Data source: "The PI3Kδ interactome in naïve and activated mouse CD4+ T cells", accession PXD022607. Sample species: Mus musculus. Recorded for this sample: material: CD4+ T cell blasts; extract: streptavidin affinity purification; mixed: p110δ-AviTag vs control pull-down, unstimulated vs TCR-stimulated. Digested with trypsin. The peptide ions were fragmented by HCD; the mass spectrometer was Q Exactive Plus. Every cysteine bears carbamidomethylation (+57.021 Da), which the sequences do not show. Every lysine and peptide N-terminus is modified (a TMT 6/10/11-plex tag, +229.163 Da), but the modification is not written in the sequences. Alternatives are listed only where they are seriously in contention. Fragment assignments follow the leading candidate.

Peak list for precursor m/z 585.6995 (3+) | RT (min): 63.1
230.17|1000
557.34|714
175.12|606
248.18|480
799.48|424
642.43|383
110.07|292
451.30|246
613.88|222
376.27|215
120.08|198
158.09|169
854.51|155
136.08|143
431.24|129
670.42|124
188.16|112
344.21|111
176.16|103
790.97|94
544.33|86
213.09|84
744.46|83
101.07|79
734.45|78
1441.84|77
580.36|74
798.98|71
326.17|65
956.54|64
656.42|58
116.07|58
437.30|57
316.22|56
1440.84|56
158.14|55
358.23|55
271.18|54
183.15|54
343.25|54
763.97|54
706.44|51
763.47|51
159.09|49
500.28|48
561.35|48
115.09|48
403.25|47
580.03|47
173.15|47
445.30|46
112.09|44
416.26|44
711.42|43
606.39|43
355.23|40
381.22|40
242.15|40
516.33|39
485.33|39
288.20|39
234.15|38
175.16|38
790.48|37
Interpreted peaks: 175.12 is y1 +R, 288.20 is y2 +L, 416.26 is y3 +Q, 642.43 is y5 +LI, 854.51 is y7 +PD, 606.39 is y8++ +K, 706.44 is y10++ +SI, 344.21 is b1 +N, 431.24 is b2 +S, 544.33 is b3 +I, 451.30 is b4++ +K, 557.34 is b6++ +PD, 613.88 is b7++ +L, 670.42 is b8++ +I, 734.45 is b9++ +Q, 158.09 is y1-NH3, 271.18 is y2-NH3, 316.22 is a1, 403.25 is a2, 516.33 is a3, 580.03 is p-NH3+++, 213.09 is internal-PD, 242.15 is internal-IQ, 326.17 is internal-PDL, 355.23 is internal-LIQ, 101.07 is imm(Q), 112.09 is imm(R-NH3), 230.17 is cleaved tag, 580.36 is p-NH3+++ isotope
Proposed peptides:
* NSIKPDLIQLR - 99%
Modified residues: only the fixed ones | Monoisotopic mass: 1754.0820 Da | Error: -3.0 ppm | Matched intensity: 59% | Peptide ends: one end was not made by the enzyme | Order taken from the database: P5-D6